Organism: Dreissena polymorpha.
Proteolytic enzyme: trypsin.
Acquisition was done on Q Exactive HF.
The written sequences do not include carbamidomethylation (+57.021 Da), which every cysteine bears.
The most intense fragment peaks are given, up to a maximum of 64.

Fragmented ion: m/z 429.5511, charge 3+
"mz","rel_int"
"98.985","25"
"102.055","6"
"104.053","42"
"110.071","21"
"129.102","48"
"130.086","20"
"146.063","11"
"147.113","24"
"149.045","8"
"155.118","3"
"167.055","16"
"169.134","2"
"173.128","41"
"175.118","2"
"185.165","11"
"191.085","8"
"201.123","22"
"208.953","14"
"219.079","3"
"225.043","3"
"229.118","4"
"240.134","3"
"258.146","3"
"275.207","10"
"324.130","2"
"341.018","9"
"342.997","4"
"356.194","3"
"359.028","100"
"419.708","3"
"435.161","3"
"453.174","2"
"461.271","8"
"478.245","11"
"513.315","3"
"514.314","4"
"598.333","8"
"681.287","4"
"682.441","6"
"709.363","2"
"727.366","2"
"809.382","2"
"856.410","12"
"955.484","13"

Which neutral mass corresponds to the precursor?
From (m/z − 1.00728) × 3 we get 1285.631 Da.

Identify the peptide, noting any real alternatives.
* MSIVEEHGEKK (prob. 99%)

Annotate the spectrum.
102.055 is imm(E) | 104.053 is imm(M) | 110.071 is imm(H) | 129.102 is y1-H2O | 130.086 is y1-NH3 | 147.113 is y1 | 191.085 is a2 | 219.079 is b2 | 275.207 is y2 | 324.130 is EHG internal | 419.708 is y7-H2O²⁺ | 453.174 is EEHG internal | 461.271 is y4 | 478.245 is y8²⁺ | 598.333 is y5 | 709.363 is y6-H2O | 727.366 is y6 | 856.410 is y7 | 955.484 is y8